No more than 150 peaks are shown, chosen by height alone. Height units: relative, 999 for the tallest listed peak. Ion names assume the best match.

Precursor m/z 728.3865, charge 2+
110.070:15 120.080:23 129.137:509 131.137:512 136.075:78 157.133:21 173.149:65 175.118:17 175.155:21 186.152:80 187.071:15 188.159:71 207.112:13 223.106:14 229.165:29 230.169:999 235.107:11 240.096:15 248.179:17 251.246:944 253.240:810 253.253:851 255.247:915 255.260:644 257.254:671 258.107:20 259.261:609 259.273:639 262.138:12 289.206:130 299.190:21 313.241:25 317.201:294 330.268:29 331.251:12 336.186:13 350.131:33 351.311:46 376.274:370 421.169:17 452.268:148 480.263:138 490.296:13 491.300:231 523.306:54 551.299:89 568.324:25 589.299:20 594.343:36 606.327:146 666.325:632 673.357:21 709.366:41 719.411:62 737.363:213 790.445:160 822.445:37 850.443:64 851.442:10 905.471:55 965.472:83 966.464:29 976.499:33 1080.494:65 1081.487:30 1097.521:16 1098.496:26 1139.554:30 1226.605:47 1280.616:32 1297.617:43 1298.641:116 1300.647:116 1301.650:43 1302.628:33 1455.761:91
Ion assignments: 129.14 is tag reporter, 131.14 is tag reporter, 136.08 is imm(Y), 230.17 is intact tag, 258.11 is int. ADA, 289.21 is a1, 317.20 is b1, 350.13 is int. YAD, 376.27 is y1, 421.17 is int. YADA, 452.27 is a2, 480.26 is b2, 491.30 is y2, 523.31 is a3, 551.30 is b3, 589.30 is y3-NH3, 606.33 is y3, 666.33 is b4, 709.37 is a5, 719.41 is y4, 737.36 is b5, 790.45 is y5, 850.44 is b6, 851.44 is b6 isotope, 905.47 is y6, 965.47 is b7, 1080.49 is b8, 1455.76 is p
Possible peptides:
* (tmt)-SYADAIN(deam)DK(tmt), 99%
Modifications: a TMT 6/10/11-plex tag on the N-terminus, deamidation on N7 and a TMT 6/10/11-plex tag on K9 | Elemental formula: C58[13C]8H104N12[15N]2O22 | Precursor error: -5.1 ppm | Share of listed intensity explained: 42% | Bonds covered: 8 of 8 | Measured neutral mass: 1454.758 Da | Order not fixed by the main ion series: none

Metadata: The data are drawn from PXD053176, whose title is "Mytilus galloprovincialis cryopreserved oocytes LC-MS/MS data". Organism(s): Mytilus galloprovincialis. Conditions of this sample: material: oocytes; multiplexed conditions: seawater control, DMSO 1.5 M, ethylene glycol 1.5 M, each cryoprotectant with flash freezing or monitored slow freezing; fraction: 1. Peptides were produced with trypsin as the protease. The mass spectrometer used for acquisition was LTQ Orbitrap Elite.